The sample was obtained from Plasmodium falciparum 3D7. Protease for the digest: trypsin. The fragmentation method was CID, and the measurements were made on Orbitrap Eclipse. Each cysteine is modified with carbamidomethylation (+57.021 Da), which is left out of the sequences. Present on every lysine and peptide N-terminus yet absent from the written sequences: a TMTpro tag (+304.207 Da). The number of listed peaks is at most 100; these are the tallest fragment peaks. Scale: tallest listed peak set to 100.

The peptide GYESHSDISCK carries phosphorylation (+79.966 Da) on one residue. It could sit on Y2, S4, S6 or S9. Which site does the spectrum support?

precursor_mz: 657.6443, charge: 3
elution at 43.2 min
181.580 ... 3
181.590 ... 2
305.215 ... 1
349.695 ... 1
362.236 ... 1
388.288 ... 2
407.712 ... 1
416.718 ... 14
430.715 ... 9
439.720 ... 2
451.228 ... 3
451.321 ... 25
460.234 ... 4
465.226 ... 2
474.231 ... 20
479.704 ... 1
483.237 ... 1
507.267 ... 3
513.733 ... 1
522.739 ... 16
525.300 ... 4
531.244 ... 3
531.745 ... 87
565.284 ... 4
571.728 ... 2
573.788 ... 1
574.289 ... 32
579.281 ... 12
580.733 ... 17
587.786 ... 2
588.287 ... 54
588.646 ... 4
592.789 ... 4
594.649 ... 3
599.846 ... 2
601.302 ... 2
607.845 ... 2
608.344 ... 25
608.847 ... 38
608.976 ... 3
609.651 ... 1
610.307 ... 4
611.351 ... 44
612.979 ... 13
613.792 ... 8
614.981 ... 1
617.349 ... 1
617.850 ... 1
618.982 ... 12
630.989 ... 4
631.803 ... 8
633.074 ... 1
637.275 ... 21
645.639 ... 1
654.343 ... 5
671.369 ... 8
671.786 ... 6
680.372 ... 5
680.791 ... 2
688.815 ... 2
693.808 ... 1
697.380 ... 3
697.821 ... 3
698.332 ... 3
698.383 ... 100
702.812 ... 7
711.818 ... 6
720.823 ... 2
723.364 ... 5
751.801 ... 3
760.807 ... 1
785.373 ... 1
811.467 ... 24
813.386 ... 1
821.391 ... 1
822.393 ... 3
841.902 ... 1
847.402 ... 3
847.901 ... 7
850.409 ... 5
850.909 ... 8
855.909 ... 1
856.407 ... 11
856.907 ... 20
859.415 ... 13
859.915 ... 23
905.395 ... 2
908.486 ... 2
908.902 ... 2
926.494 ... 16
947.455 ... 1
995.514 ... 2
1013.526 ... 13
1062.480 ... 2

The modification must be on S4, not on Y2, to fit b2 at 525.300 and b3 at 654.343. Evidence: b5^2 at 479.704, y6^2 at 507.267 and y6 at 1013.526. Fits S4. Does not fit S6. S4 accounts for b8^2 at 637.275, y3 at 698.383 and y4 at 811.467, which S9 cannot do. Localized to S4: GYES(+79.97)HSDISCK.

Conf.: 99%
What each peak is:
tag ion 305.215
y3^2 349.695
b1 362.236
b5-H3PO4^2 430.715
y1 451.321
b6-H3PO4^2 474.231
b5^2 479.704
y6^2 507.267
b2 525.300
b7-H3PO4^2 531.745
b7-H2O^2 571.728
b7^2 580.733
b8-H3PO4^2 588.287
y8-H3PO4^2 610.307
y2 611.351
b9-H3PO4^2 631.803
b8^2 637.275
b3 654.343
b9-H2O^2 671.786
y3-H2O 680.372
b9^2 680.791
y3 698.383
b10-H3PO4^2 711.818
b4-H3PO4 723.364
b10-H2O^2 751.801
b10^2 760.807
y4 811.467
y5-H2O 908.486
y5 926.494
b6-H3PO4 947.455
y6-H2O 995.514
y6 1013.526
b7-H3PO4 1062.480